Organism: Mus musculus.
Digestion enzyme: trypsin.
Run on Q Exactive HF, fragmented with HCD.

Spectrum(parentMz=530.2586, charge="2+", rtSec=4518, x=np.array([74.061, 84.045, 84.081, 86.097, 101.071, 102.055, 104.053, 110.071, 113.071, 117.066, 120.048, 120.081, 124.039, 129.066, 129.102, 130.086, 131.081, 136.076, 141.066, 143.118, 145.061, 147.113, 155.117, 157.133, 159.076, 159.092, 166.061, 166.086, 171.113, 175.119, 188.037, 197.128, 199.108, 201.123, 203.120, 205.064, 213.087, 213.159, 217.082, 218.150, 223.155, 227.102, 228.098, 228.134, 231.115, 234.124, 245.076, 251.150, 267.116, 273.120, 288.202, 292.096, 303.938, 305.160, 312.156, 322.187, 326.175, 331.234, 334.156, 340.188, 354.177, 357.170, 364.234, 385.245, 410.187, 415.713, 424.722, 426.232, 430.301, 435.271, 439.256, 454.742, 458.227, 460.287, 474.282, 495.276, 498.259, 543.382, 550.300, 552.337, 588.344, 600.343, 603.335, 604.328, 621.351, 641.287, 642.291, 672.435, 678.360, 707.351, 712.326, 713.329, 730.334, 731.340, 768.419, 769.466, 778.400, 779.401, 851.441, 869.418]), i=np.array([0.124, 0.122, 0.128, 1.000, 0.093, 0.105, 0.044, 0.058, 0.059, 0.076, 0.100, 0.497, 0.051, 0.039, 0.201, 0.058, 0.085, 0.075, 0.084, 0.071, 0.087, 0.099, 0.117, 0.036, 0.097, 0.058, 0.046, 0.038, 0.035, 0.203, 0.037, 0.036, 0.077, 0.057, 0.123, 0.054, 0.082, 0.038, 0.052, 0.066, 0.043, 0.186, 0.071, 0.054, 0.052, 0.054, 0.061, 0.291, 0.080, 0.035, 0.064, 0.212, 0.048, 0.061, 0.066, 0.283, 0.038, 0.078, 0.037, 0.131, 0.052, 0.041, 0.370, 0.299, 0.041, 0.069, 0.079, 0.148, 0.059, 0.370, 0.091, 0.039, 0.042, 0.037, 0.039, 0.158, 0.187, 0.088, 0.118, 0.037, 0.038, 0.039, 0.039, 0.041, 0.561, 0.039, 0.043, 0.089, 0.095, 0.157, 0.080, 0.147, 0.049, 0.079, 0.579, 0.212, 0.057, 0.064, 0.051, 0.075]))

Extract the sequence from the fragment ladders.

Precursor at m/z 530.2586 and 2+, hence neutral mass 1058.503 Da.

y ions in order from the C-terminus, measured from water plus a proton (19.018):
y1 166.086: +147.068 = F
y2 322.187: +156.101 = R
y3 435.271: +113.084 = L/I
y4 621.351: +186.080 = W
y5 768.419: +147.068 = F
MH+ minus the last y ion: 291.09 = tentatively C(+57.02) + M, order unknown

Take a proton (1.007) as the start and read the b series from the N-terminus:
b2 145.061: +144.054 = tentatively G + S, order unknown
b3 292.096: +147.035 = M(+15.99)

So far the sequence reads [144.054 Da]M(+15.99)FWLRF, with masses in place of the unread parts. I and L are not distinguished.

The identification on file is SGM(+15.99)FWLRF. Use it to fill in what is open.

144.054 = SG (calculated 144.053)
Peptide mass: 1058.501 Da (calculated).

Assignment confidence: 99%
Explained peaks: 166.086 (y(1)), 322.187 (y(2)), 435.271 (y(3)), 621.351 (y(4)), 768.419 (y(5)), 458.227 (y(6)++), 145.061 (b(2)), 292.096 (b(3)), 305.160 (y(2)-NH3), 603.335 (y(4)-H2O), 604.328 (y(4)-NH3), 426.232 (y(6)-CH4SO++), 228.098 (b(3)-CH4SO), 117.066 (a(2)), 498.259 (p-CH4SO++), 86.097 (Imm-L/I), 104.053 (Imm-M), 120.081 (Imm-F), 159.092 (Imm-W)
Apparently also in the isolation window: IHIMPDIPEIVLAK [z=3] - 147.113 (y(1)), 218.150 (y(2)), 251.150 (b(2)), 331.234 (y(3)), 364.234 (b(3)), 430.301 (y(4)), 495.276 (b(4)), 707.351 (b(6))